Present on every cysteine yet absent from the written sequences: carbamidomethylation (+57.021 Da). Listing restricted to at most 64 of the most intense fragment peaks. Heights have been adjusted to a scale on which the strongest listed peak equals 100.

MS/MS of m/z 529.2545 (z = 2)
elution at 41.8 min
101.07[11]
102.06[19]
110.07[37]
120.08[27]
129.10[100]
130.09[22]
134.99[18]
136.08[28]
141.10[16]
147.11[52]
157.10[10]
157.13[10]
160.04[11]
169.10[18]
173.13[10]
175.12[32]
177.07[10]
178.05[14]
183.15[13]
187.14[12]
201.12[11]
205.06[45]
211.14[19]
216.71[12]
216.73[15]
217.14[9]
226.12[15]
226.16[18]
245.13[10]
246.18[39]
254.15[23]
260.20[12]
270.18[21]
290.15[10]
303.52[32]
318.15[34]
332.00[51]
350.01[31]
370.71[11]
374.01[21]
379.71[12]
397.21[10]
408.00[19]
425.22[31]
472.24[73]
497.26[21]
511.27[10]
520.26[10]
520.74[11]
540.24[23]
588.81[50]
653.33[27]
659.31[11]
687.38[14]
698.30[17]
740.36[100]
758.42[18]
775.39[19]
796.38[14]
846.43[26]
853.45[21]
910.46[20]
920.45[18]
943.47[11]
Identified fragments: 175.12 [y1]; 425.22 [y3]; 540.24 [y4]; 653.33 [y5]; 740.36 [y6]; 853.45 [y7]; 910.46 [y8]; 205.06 [b2]; 318.15 [b3]; 254.15 [b3-CH4SO]; 177.07 [a2]; 290.15 [a3]; 497.26 [p-CH4SO++]; 520.26 [p-H2O++]; 520.74 [p-NH3++]; 136.08 [Y immonium]
Proposed peptides:
1. M(ox)GLSLDYSR: 0.99
Mass error: +3.3 ppm | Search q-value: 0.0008 | Observed mass: 1056.494 Da | Order not fixed by the main ion series: Y7-S8

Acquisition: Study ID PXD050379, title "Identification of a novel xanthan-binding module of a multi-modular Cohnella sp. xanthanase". The sample was sourced from Cohnella sp. Conditions of this sample: strain: 56 VKM B-36720; genome: JAZDQE000000000; material: culture supernatant (secretome); extract: in-gel tryptic digest. The digestion used trypsin. For these measurements the instrument was Q Exactive HF and fragmentation was done by HCD.